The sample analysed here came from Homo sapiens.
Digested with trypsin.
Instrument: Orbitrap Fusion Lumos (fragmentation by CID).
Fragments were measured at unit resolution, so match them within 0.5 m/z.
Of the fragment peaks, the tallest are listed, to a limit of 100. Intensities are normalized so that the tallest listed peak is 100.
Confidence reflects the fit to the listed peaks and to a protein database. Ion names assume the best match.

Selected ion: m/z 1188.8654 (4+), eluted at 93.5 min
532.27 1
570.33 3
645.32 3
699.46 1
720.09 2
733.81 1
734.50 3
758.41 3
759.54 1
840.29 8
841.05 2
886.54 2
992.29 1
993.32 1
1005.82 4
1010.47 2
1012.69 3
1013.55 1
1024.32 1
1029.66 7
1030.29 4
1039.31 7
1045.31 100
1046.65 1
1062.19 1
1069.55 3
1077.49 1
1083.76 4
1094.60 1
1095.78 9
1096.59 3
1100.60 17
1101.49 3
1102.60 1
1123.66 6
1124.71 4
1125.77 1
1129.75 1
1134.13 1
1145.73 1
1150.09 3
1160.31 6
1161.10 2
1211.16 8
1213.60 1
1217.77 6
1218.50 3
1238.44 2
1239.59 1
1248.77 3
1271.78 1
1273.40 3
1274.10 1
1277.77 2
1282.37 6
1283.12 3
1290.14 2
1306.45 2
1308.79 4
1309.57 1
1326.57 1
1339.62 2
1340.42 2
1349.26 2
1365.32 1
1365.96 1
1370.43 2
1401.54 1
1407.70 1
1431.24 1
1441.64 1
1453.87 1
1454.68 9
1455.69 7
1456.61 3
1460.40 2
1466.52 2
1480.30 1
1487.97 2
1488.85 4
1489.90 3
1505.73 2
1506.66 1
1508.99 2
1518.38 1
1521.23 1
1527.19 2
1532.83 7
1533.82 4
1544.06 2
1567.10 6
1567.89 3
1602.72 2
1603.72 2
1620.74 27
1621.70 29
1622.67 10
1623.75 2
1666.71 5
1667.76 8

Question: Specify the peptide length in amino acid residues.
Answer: 37 amino acid residues.

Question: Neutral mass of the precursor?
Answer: First m/z − 1.00728, then × 4: 4751.432 Da.

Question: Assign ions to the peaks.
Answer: 645.32 = b5; 758.41 = b6; 759.54 = b6 M+1; 886.54 = b7; 1045.31 = y23^3; 1095.78 = b17^2; 1100.60 = b25^3; 1123.66 = y9; 1124.71 = y9 M+1; 1217.77 = y19^2; 1282.37 = y20^2; 1308.79 = b21^2; 1454.68 = y12; 1455.69 = y12 M+1; 1544.06 = b23^2; 1620.74 = b14; 1621.70 = b14 M+1; 1666.71 = y14

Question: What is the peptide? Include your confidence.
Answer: [+229.1629]-SGSALLQSQSSTEDPK[+229.1629]DEPAELK[+229.1629]PDSEDLSSQSSASK[+229.1629]
Reliability: 0.99

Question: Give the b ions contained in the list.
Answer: b5, b6, b7, b14, b17, b21, b23 and b25.